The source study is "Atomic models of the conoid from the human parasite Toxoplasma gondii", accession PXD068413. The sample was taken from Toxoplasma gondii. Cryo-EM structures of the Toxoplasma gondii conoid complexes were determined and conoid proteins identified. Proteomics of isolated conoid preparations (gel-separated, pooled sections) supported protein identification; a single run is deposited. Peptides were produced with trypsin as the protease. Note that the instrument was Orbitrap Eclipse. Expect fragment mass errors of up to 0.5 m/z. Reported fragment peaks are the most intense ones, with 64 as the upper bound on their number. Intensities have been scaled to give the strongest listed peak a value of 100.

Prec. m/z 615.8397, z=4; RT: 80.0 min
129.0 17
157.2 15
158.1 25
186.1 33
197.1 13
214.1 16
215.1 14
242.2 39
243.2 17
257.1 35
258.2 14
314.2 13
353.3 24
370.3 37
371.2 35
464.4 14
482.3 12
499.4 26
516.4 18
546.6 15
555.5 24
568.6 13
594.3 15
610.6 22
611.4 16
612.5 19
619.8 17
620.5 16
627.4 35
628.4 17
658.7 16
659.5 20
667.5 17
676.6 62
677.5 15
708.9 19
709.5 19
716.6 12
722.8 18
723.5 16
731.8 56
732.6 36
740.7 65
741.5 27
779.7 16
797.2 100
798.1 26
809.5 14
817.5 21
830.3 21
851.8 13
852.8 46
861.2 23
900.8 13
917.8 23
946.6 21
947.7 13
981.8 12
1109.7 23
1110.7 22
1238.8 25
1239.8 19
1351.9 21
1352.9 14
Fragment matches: y4 = 516.4, y6 = 716.6, y7 = 817.5, y8 = 946.6, y9 = 1109.7, y10 = 1238.8, y10²⁺ = 619.8, y12²⁺ = 740.7, y13²⁺ = 797.2, y14²⁺ = 861.2, y15²⁺ = 917.8, b2 = 186.1, b3 = 257.1, b4 = 370.3, b5 = 499.4, b6 = 627.4, b4-NH3 = 353.3, b5-NH3 = 482.3, b7-NH3 = 723.5, b10²⁺ or y9²⁺ = 555.5, b12-H2O²⁺ or y11-H2O²⁺ = 667.5, b12²⁺ or y11²⁺ = 676.6, y16²⁺ or b9 = 981.8, y11 or b12 = 1351.9, b6 M+1 = 628.4, y8 M+1 = 947.7, y10 M+1 = 1239.8
Best match: NAALEQLQLQLEYETAELKKK (confidence 99%)
Modified residues: none; Chemical formula: C109H182N28O36; Monoisotopic mass: 2459.3272 Da; Explained intensity: 50%; Bonds covered: 14 of 20; Observed mass: 2459.330 Da